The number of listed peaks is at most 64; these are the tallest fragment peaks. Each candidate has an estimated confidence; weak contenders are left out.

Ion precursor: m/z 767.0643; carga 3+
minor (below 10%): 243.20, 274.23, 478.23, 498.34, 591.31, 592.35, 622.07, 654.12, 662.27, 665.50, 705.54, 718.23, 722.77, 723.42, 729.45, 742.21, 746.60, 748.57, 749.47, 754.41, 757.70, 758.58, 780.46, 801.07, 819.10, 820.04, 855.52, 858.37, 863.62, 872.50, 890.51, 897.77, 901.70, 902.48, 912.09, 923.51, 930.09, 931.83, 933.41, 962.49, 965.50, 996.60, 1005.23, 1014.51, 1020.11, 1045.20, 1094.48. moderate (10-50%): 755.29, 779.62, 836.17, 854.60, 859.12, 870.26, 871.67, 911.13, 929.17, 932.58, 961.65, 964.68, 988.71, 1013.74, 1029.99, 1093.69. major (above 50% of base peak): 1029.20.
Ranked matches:
1. LEEADALIDSLC[Carbamidomethyl]LDKDPILR (0.99)
Molecular formula: C99H167N25O35S; Intensity explained: 42%; Bond coverage: 10 of 19; Neutral mass: 2298.171 Da; Residues whose order the peaks leave open: I8-D9, L11-D16, P17-R20
Explained peaks: 498.34 = y4, 622.07 = y10^2, 665.50 = y11^2, 779.62 = y13^2, 836.17 = y14^2, 871.67 = y15^2, 929.17 = y16^2, 964.68 = y17^2, 1029.20 = y18^2, 1093.69 = y19^2, 729.45 = y19^3, 243.20 = b2, 742.21 = b7, 901.70 = b16^2, 1020.11 = y18-H2O^2, 722.77 = y12^2 or b13^2

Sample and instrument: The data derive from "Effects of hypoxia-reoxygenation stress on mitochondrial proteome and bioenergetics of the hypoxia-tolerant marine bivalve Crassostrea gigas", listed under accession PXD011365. The biological material was derived from Magallana gigas. Sample conditions: material: gill mitochondria; extract: phosphoprotein-enriched mitochondrial proteins. The digesting enzyme was trypsin. Fragment tolerance: 0.5 m/z.